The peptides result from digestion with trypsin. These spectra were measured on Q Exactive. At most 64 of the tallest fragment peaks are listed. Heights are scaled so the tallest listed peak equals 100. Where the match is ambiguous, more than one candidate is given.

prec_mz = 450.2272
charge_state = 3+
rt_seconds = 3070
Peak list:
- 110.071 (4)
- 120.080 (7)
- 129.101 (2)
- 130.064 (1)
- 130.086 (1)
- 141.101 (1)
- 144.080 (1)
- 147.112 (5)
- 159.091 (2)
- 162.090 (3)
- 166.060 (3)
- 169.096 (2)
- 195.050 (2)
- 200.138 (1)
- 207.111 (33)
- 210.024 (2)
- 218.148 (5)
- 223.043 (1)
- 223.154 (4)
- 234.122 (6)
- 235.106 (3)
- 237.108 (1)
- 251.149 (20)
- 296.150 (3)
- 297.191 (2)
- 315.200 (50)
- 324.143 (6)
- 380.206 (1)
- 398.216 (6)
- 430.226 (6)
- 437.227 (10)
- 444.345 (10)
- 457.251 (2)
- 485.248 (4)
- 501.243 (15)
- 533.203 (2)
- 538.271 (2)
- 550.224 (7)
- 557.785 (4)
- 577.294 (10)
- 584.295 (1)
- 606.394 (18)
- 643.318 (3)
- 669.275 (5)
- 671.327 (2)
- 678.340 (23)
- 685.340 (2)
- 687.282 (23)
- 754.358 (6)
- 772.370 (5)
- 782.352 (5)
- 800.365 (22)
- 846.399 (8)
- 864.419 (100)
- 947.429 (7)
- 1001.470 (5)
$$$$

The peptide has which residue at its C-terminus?
Lysine, symbol K.

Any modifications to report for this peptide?
Nope.

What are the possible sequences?
1) SFLHWTFDPAK | 99%

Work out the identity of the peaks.
147.11 (y1) | 218.15 (y2) | 315.20 (y3) | 430.23 (y4) | 577.29 (y5) | 678.34 (y6) | 864.42 (y7) | 1001.47 (y8) | 501.24 (y8^2) | 557.79 (y9^2) | 235.11 (b2) | 485.25 (b4) | 671.33 (b5) | 772.37 (b6) | 129.10 (y1-H2O) | 130.09 (y1-NH3) | 200.14 (y2-H2O) | 297.19 (y3-H2O) | 234.12 (b4-H2O^2) | 754.36 (b6-H2O) | 207.11 (a2) | 457.25 (a4) | 141.10 (internal-PA-CO) | 169.10 (internal-PA) | 223.15 (internal-LH-CO) | 251.15 (internal-LH) | 296.15 (internal-HW-CO) | 324.14 (internal-HW) | 398.22 (internal-FLH) | 437.23 (internal-LHW) | 538.27 (internal-LHWT) | 550.22 (internal-WTFD) | 584.30 (internal-FLHW) | 110.07 (immonium H) | 120.08 (immonium F) | 159.09 (immonium W)

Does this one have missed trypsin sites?
It has none.

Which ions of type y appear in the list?
y1, y2, y3, y4, y5, y6, y7, y8 and y9.

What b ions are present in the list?
b2, b4, b5 and b6.

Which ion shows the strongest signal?
m/z 864.419 represents y7, namely the last 7 residues (WTFDPAK), charge 1+.